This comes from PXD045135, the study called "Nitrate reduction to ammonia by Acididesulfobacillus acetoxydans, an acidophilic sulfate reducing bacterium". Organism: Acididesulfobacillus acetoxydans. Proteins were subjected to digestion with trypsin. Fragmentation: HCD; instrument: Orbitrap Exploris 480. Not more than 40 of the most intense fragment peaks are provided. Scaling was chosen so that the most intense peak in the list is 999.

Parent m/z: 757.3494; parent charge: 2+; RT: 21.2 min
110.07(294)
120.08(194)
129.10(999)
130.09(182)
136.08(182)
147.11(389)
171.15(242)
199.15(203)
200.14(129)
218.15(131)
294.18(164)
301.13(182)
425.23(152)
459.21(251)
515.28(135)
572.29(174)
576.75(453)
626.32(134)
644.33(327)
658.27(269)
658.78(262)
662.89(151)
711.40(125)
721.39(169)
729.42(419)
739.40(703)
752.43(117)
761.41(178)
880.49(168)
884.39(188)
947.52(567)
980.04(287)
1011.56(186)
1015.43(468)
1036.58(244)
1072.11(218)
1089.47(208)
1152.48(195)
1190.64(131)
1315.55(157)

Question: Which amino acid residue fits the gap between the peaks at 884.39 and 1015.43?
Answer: The match is methionine (M): gap 131.04, residue mass 131.04.

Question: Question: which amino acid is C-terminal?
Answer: Lysine (K)

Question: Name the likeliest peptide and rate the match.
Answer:
  VVYHMENTDMFK 99%

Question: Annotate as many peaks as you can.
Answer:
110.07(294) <H immonium>
120.08(194) <F immonium>
129.10(999) <y1-H2O>
130.09(182) <y1-NH3>
136.08(182) <Y immonium>
147.11(389) <y1>
171.15(242) <a2>
199.15(203) <b2>
200.14(129) <?>
218.15(131) <?>
294.18(164) <y2>
301.13(182) <?>
425.23(152) <y3>
459.21(251) <?>
515.28(135) <?>
572.29(174) <?>
576.75(453) <y9(2+)>
626.32(134) <?>
644.33(327) <?>
658.27(269) <?>
658.78(262) <?>
662.89(151) <?>
711.40(125) <?>
721.39(169) <?>
729.42(419) <?>
739.40(703) <?>
752.43(117) <?>
761.41(178) <?>
880.49(168) <?>
884.39(188) <y7>
947.52(567) <?>
980.04(287) <?>
1011.56(186) <?>
1015.43(468) <y8>
1036.58(244) <?>
1072.11(218) <?>
1089.47(208) <b9>
1152.48(195) <y9>
1190.64(131) <?>
1315.55(157) <y10>